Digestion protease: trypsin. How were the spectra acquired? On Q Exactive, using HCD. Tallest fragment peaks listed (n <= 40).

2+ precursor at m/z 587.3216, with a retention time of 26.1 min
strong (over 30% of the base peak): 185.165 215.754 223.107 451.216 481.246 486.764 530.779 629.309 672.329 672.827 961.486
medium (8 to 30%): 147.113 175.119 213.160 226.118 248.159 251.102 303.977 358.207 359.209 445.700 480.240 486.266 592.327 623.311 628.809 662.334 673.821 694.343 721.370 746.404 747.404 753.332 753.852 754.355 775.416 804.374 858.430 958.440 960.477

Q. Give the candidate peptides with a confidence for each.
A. LVGEIKEEEK, 0.99

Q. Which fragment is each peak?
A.
* 147.11 = y1+
* 185.17 = a2+
* 213.16 = b2+
* 481.25 = y8++
* 530.78 = y9++
* 662.33 = y5+
* 775.42 = y6+
* 961.49 = y8+

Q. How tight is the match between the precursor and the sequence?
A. The calculated value is m/z 587.3217, and the resulting error is -0.2 ppm.

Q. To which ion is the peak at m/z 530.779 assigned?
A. For m/z 530.779, the assignment is y9++: the last 9 residues (VGEIKEEEK), charge 2+.

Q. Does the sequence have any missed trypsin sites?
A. 1 missed, following K6.

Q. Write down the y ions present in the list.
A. y1, y5, y6, y8 and y9.